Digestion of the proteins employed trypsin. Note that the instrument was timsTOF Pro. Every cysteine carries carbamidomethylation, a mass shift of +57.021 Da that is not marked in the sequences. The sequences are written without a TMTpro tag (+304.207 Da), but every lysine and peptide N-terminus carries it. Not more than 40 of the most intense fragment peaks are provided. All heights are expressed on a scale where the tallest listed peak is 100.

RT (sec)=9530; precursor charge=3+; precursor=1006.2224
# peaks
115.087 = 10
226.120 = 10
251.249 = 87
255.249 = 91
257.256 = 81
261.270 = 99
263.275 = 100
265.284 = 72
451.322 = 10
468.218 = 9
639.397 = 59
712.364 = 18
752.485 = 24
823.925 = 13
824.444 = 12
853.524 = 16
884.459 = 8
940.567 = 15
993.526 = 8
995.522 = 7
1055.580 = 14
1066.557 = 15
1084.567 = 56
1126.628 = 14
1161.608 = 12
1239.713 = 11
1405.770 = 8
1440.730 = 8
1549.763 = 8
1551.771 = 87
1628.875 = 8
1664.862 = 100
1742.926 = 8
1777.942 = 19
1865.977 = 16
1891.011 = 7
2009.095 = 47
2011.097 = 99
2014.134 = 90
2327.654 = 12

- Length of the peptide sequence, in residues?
  The peptide has 22 residues.

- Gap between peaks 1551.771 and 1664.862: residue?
  A difference of 113.091 is observed; it matches leucine or isoleucine (L/I), residue mass 113.084.

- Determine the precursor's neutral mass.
  Computed: 3015.645 Da. Method: (m/z − 1.00728) × 3.

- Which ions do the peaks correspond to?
  1664.86 -> b12, 1551.77 -> b11, 639.40 -> y3, 1084.57 -> b7, 752.49 -> y4, 1777.94 -> b13, 712.36 -> b3, 853.52 -> y5, 1066.56 -> b7-H2O, 940.57 -> y6, 1126.63 -> y8, 1055.58 -> y7, 1239.71 -> y9, 451.32 -> y1, 468.22 -> internal PQNQ, 1891.01 -> b14, 995.52 -> b6-H2O

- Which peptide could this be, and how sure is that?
  FEMLSTAPQNQLLLADSTISTK
P(correct): 99%